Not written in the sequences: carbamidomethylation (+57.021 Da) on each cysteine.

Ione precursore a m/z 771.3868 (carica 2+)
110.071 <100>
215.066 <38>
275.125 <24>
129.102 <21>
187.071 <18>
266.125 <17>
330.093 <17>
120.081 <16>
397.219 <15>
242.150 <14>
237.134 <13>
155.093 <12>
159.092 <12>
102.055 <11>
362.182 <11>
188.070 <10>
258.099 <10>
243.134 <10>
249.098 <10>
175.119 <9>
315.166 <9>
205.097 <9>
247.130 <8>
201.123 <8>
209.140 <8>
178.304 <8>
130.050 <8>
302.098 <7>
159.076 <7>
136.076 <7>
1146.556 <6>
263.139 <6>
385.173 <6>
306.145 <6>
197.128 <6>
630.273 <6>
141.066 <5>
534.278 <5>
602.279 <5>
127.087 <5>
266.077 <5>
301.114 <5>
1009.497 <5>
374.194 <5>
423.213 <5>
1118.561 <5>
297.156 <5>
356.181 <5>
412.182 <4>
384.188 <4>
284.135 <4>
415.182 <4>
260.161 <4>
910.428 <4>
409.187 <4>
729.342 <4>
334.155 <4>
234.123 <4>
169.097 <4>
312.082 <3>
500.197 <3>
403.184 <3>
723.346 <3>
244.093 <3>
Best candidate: KGENFFWVHHQL
Match probability: 0.80
Measured neutral mass: 1540.759 Da
Ions assigned:
| m/z | ion |
|---|---|
| 260.161 | y2 |
| 397.219 | y3 |
| 534.278 | y4 |
| 315.166 | b3 |
| 723.346 | b6 |
| 242.150 | y2-H2O |
| 243.134 | y2-NH3 |
| 169.097 | b2-NH3 |
| 297.156 | b3-H2O |
| 412.182 | b4-NH3 |
| 301.114 | GEN internal |
| 374.194 | VHH internal |
| 403.184 | HHQ internal |
| 409.187 | NFF internal |
| 423.213 | WVH internal |
| 102.055 | immonium E |
| 110.071 | immonium H |
| 120.081 | immonium F |
| 159.092 | immonium W |

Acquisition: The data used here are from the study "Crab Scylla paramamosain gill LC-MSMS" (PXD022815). The material is from Scylla paramamosain. The protease used was trypsin. Data were collected with HCD fragmentation on Orbitrap Fusion Lumos.